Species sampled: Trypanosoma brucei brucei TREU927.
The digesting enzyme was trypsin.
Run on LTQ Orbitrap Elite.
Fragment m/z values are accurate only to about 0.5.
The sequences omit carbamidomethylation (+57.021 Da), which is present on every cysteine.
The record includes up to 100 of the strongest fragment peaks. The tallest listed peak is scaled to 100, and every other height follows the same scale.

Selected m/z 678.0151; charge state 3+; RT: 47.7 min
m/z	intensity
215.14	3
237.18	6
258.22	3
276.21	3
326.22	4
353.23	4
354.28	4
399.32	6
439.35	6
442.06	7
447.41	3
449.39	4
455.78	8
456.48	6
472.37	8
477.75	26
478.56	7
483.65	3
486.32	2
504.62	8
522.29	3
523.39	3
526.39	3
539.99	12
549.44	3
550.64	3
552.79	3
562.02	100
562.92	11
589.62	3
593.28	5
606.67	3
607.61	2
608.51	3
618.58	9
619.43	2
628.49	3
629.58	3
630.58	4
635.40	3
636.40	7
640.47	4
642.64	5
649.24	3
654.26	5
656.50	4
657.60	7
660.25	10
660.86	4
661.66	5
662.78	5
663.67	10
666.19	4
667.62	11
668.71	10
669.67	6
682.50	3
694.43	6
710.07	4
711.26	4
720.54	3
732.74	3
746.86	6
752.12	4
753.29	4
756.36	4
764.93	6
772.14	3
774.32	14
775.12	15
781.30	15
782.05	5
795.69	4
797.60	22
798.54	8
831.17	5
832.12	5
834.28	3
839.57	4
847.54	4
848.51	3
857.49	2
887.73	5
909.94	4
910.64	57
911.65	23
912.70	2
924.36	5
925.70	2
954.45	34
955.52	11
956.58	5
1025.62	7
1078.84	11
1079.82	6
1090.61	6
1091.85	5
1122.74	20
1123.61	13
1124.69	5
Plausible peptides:
1. KETLPLDIPAPYTAMDEK, confident
Formula: C91H146N20O30S
Error: +0.0 ppm
Matched intensity: 53%
Backbone bonds with an ion: 11 of 17
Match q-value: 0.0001
Protein: Uncharacterized protein (Tb07.22O10.790, Q57XL2)
Location: 222-239
Organism: Trypanosoma brucei
Fragment annotation:
* 276.21 = y2
* 455.78 = b8(2+)
* 472.37 = b4
* 477.75 = y8(2+)
* 522.29 = y4
* 539.99 = b10(2+)
* 562.02 = y10(2+)
* 593.28 = y5
* 618.58 = y11(2+)
* 682.50 = b6
* 694.43 = y6
* 781.30 = y14(2+)
* 797.60 = b7
* 798.54 = b7 M+1
* 857.49 = y7
* 910.64 = b8
* 911.65 = b8 M+1
* 954.45 = y8
* 955.52 = y8 M+1
* 1025.62 = y9
* 1078.84 = b10
* 1079.82 = b10 M+1
* 1122.74 = y10
* 1123.61 = y10 M+1